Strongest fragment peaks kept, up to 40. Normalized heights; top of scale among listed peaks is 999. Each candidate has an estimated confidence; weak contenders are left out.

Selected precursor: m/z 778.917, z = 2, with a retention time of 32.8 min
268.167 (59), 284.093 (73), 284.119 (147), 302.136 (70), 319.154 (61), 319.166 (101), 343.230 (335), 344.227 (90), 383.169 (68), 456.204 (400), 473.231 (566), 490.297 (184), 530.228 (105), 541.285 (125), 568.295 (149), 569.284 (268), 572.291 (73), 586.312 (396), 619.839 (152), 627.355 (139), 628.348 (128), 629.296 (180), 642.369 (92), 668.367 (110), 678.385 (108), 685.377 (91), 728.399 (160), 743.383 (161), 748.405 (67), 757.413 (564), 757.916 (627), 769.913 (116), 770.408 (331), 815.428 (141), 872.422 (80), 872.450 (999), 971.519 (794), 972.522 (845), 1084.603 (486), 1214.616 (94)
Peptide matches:
  DSVK[Carbamyl]IVGSTHFPVK | fairly confident
Modifications: carbamylation on K4
Chemical formula: C70H113N19O21
Calculated monoisotopic mass: 1555.8358 Da
Matched intensity: 69%
Backbone bonds with an ion: 9 of 13
Observed mass: 1555.819 Da
Order not shown by the fragments: D1-V3, P12-K14
Assigned peaks:
284.12 → b3-H2O
343.23 → y3
456.20 → b4-NH3
473.23 → b4
490.30 → y4
569.28 → b5-NH3
586.31 → b5
619.84 → y11-NH3 2+
627.36 → y5
628.35 → y11 2+
685.38 → b6
728.40 → y6
769.91 → parent-H2O 2+
770.41 → parent-NH3 2+
815.43 → y7
872.45 → y8
971.52 → y9
972.52 → y9 M+1
1084.60 → y10

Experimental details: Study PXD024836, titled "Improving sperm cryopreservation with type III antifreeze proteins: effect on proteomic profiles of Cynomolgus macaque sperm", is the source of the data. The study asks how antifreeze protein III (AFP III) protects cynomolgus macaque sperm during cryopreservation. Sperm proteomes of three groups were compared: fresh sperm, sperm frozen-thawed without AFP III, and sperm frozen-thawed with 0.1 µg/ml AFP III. The sample: organism: Macaca fascicularis; material: sperm. Proteins were proteolysed with trypsin. Measurements were performed with timsTOF Pro as the instrument.